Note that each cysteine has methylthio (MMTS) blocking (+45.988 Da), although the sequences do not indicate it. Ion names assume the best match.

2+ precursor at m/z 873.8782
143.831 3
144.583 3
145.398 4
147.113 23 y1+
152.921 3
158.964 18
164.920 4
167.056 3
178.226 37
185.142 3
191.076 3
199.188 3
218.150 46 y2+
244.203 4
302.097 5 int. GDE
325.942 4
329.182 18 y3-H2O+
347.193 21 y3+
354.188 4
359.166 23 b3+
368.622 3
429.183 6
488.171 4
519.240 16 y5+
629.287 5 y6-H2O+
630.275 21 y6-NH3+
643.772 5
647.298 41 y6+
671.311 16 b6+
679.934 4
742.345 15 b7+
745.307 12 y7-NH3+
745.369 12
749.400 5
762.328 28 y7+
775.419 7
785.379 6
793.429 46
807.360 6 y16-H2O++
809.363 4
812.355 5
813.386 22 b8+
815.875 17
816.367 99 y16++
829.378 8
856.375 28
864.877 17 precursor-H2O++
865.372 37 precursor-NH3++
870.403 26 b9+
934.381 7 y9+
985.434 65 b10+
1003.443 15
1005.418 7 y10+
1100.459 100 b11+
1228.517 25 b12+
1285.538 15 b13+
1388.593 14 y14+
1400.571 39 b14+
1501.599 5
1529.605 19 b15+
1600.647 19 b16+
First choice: DSRPSQAAGDN(deam)QGDEAK
Certainty: 99%
Modifications: deamidation on N11 | Chemical formula: C67H107N23O32 | Calculated mass: 1745.7452 Da | Backbone bonds with an ion: 13 of 16 | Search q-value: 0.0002 | Protein: Thyroid hormone receptor-associated protein 3 (Thrap3, Q569Z6) | Position in protein: 186-202 | Protein's organism: Mus musculus | Measured neutral mass: 1745.742 Da

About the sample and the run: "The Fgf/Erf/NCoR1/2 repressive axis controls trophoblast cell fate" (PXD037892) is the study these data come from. Sample organism: Mus musculus. Conditions of this sample: strain: TSGFP trophoblast stem cell line; material: trophoblast stem cells; genotype: Tbl1x-3xFlag overexpression; treatment: PD0325901; dose: 3 µM; extract: anti-FLAG co-immunoprecipitation of nuclear extract, on-bead digest; method: Orbitrap Fusion Lumos. The protein sample was treated with trypsin for digestion. Fragmented using HCD.